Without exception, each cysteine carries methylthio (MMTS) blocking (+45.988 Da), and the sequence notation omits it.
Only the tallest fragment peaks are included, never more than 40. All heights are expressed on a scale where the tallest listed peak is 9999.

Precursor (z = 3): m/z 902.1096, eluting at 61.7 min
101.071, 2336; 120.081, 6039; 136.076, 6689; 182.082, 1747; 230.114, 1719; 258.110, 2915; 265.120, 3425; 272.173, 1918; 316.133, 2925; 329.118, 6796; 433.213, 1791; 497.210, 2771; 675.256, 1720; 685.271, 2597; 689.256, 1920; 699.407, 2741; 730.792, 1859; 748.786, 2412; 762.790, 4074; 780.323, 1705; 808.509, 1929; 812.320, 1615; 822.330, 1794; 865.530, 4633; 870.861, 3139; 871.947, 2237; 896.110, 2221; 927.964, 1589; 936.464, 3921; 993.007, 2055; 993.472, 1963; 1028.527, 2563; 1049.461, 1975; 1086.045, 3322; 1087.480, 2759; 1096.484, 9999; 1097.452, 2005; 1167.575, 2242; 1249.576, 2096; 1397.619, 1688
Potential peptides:
  QELYDAIEFDENEDKGPVLQVPR, probability 0.90
Modified residues: none
Theoretical neutral mass: 2703.3028 Da
Precursor error: +1.5 ppm
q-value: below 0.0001
Organism: Saccharomyces cerevisiae
Neutral mass: 2703.307 Da
Residues the ladder does not order: Q1-E2, F9-K15, P17-V21, P22-R23
Matched peaks:
101.071, 2336 a1+; 120.081, 6039 imm(F); 136.076, 6689 imm(Y); 182.082, 1747 none; 230.114, 1719 a2+; 258.110, 2915 b2+; 265.120, 3425 none; 272.173, 1918 y2+; 316.133, 2925 none; 329.118, 6796 none; 433.213, 1791 none; 497.210, 2771 none; 675.256, 1720 none; 685.271, 2597 none; 689.256, 1920 none; 699.407, 2741 none; 730.792, 1859 none; 748.786, 2412 none; 762.790, 4074 none; 780.323, 1705 none; 808.509, 1929 y7+; 812.320, 1615 none; 822.330, 1794 none; 865.530, 4633 y8+; 870.861, 3139 none; 871.947, 2237 y15++; 896.110, 2221 precursor-H2O+++; 927.964, 1589 none; 936.464, 3921 y16++; 993.007, 2055 y17++; 993.472, 1963 none; 1028.527, 2563 y18++; 1049.461, 1975 none; 1086.045, 3322 y19++; 1087.480, 2759 none; 1096.484, 9999 none; 1097.452, 2005 none; 1167.575, 2242 y20++; 1249.576, 2096 none; 1397.619, 1688 none

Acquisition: Sample species: Saccharomyces cerevisiae. Sample details: material: mitochondria; method: Orbitrap Exploris 480, DDA positive mode. Proteins were proteolysed with trypsin.